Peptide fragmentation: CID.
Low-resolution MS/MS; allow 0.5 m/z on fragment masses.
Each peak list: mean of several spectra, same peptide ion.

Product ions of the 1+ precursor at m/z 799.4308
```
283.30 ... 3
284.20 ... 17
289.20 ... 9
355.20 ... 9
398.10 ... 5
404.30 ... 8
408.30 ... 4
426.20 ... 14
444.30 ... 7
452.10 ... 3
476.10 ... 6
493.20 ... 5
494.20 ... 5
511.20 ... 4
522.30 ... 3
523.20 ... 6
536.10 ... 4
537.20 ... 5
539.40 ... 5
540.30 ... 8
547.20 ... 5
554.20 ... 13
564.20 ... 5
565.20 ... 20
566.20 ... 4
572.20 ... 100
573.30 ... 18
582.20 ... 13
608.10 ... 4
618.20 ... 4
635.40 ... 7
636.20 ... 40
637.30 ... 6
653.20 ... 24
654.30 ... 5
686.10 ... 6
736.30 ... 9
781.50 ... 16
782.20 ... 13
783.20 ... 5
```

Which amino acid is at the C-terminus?
Lysine [K].

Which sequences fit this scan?
LNPADAAK (very strong, 99%)

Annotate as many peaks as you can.
y3 289.20, y6 572.20, b6 582.20, b7 653.20, b7-NH3 636.20, a6 or y6-H2O 554.20, y6 isotope 573.30, b7-NH3 isotope 637.30, b7 isotope 654.30

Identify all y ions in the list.
y3 and y6.

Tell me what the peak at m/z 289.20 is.
Assignment for m/z 289.20: y3, i.e. the last 3 residues (AAK), charge 1+.